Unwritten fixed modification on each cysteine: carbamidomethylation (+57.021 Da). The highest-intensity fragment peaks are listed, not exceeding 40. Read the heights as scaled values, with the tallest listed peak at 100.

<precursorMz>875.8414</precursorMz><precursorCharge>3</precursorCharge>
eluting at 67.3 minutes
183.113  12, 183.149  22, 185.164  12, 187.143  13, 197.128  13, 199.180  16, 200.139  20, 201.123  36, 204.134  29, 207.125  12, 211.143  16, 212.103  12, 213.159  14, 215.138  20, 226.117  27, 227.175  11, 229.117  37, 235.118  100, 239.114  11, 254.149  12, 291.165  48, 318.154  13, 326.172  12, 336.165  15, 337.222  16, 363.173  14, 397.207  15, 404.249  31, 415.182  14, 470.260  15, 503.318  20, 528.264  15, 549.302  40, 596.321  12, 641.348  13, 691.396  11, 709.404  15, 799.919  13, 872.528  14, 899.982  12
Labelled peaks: 204.13 (y2 +GK), 291.17 (y3 +S), 404.25 (y4 +L), 503.32 (y5 +V), 200.14 (b2 +AK), 183.11 (b2-NH3)
Match: AKPHTIFLPQHIDADLILVVLSGK
Match confidence: about even
Precursor neutral mass: 2624.502 Da

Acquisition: Proteolysis was carried out with trypsin. The experiment used HCD for fragmentation.